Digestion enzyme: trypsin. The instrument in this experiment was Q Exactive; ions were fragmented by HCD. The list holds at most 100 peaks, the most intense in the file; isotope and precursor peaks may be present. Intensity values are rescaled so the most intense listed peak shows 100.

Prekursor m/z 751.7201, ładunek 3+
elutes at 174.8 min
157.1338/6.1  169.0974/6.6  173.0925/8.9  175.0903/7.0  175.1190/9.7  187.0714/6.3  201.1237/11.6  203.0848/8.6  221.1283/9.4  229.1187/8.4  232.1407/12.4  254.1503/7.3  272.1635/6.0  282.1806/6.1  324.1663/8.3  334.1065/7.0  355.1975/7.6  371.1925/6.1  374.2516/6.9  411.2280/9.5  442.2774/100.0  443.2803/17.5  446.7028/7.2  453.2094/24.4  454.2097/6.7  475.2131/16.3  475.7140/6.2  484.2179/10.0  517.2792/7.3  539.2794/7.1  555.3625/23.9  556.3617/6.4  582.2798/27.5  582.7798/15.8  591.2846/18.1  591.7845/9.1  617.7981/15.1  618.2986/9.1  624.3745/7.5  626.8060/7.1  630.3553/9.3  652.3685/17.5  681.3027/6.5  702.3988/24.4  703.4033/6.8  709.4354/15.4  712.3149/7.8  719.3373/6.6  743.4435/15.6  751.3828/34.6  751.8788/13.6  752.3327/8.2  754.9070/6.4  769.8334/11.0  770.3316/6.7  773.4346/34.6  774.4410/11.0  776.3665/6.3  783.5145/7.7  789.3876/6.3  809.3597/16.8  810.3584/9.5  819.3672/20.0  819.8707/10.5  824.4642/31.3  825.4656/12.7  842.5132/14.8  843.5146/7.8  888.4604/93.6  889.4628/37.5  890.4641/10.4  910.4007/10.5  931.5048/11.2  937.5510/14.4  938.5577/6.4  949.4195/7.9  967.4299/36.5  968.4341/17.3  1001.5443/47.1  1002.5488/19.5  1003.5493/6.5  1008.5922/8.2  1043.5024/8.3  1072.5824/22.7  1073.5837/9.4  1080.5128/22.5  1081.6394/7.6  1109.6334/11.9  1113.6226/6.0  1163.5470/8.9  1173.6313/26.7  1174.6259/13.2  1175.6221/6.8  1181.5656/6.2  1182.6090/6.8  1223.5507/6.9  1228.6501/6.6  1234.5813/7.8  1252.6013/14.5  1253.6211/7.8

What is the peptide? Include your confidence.
SVHEPMQTGITAIDAM(+15.99)IPIGR (confidence 0.99)

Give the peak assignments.
169.0974: b2-H2O+; 173.0925: internal-TA; 175.1190: y1+; 187.0714: internal-DA; 201.1237: internal-ID-CO; 229.1187: internal-ID; 232.1407: y2+; 324.1663: b3+; 334.1065: internal-DAM(+15.99); 371.1925: internal-AIDA; 442.2774: y4+; 443.2803: y4+ M+1; 446.7028: b8-H2O++; 453.2094: b4+; 454.2097: b4+ M+1; 475.2131: b9-H2O++; 475.7140: b9-H2O++ M+1; 484.2179: b9++; 555.3625: y5+; 556.3617: y5+ M+1; 582.2798: b11-H2O++; 582.7798: b11-H2O++ M+1; 591.2846: b11++; 591.7845: b11++ M+1; 617.7981: b12-H2O++; 618.2986: b12-H2O++ M+1; 626.8060: b12++; 681.3027: b6+; 702.3988: y6+; 703.4033: y6+ M+1; 709.4354: y7-CH4SO+; 773.4346: y7+; 774.4410: y7+ M+1; 809.3597: b7+; 810.3584: b7+ M+1; 824.4642: y8-CH4SO+; 825.4656: y8-CH4SO+ M+1; 888.4604: y8+; 889.4628: y8+ M+1; 890.4641: y8+ M+2; 910.4007: b8+; 937.5510: y9-CH4SO+; 938.5577: y9-CH4SO+ M+1; 949.4195: b9-H2O+; 967.4299: b9+; 968.4341: b9+ M+1; 1001.5443: y9+; 1002.5488: y9+ M+1; 1003.5493: y9+ M+2; 1072.5824: y10+; 1073.5837: y10+ M+1; 1080.5128: b10+; 1109.6334: y11-CH4SO+; 1163.5470: b11-H2O+; 1173.6313: y11+; 1174.6259: y11+ M+1; 1175.6221: y11+ M+2; 1181.5656: b11+; 1234.5813: b12-H2O+; 1252.6013: b12+

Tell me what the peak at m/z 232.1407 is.
The peak at m/z 232.1407 is assigned to y2+, which represents the last 2 residues (GR), charge 1+.

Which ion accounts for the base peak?
The peak at m/z 442.2774 is y4+: the last 4 residues (PIGR), charge 1+.